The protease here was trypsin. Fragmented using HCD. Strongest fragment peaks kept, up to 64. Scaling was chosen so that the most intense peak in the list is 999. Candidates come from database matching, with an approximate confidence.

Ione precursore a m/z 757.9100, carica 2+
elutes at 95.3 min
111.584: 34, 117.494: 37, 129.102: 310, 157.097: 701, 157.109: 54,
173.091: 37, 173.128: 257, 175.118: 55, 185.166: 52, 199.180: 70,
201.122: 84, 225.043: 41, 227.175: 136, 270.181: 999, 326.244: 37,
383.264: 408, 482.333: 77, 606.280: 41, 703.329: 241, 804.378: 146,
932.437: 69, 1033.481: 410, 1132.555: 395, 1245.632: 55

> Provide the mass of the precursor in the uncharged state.
Evaluating 2 × (m/z − 1.00728) gives 1513.805 Da.

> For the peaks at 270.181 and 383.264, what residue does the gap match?
Here the gap is 113.083, a match for leucine or isoleucine (L/I) with its residue mass of 113.084.

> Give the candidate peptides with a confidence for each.
1. [Carbamyl]-ILIVTQTPHYMR: 99%

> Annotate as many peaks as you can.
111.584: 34 ?, 117.494: 37 ?, 129.102: 310 a1, 157.097: 701 b1, 157.109: 54 y1-H2O,
173.091: 37 ?, 173.128: 257 internal-VT-CO, 175.118: 55 y1, 185.166: 52 ?, 199.180: 70 internal-LI-CO,
201.122: 84 internal-VT, 225.043: 41 ?, 227.175: 136 internal-LI, 270.181: 999 b2, 326.244: 37 internal-LIV,
383.264: 408 b3, 482.333: 77 b4, 606.280: 41 y4, 703.329: 241 y5, 804.378: 146 y6,
932.437: 69 y7, 1033.481: 410 y8, 1132.555: 395 y9, 1245.632: 55 y10